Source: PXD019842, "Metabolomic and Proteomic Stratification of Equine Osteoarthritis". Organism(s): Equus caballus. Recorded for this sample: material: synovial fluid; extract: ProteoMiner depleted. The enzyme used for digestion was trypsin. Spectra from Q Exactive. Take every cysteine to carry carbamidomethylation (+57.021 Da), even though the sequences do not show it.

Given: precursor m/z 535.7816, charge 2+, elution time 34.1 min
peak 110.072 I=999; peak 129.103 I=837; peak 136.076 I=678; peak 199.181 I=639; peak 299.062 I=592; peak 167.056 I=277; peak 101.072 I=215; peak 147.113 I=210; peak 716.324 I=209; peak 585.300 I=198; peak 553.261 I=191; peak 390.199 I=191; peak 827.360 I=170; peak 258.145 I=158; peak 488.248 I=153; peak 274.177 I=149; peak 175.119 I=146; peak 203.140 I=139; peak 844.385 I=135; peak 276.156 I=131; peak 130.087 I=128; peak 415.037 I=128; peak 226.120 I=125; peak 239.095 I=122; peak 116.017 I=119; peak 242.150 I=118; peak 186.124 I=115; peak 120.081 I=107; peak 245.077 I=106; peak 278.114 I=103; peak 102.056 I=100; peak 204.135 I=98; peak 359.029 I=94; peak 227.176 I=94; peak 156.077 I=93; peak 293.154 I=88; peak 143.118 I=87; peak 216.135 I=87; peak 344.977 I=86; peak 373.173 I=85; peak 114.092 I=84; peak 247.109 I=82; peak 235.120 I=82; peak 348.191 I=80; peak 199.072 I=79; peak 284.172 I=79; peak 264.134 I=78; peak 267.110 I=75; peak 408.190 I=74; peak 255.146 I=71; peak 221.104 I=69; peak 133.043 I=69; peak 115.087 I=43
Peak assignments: y1 +K (147.113); y2 +E (276.156); y3 +N (390.199); y4 +Y (553.261); y5 +Y (716.324); y6 +Q (844.385); b2 +LI (227.176); y1-H2O (129.103); y1-NH3 (130.087); y2-H2O (258.145); y3-NH3 (373.173); y6-NH3 (827.360); a2 (199.181); immonium Q (101.072); immonium E (102.056); immonium Y (136.076)
Leading candidate: LIQYYNEK [99%]
Elemental formula: C50H75N11O15; Calculated mass: 1069.5444 Da; Error: +4.0 ppm; Source protein: Timeless circadian regulator (APOF, F7B504); Residues: 304-311; Neutral mass: 1069.549 Da; Order taken from the database: none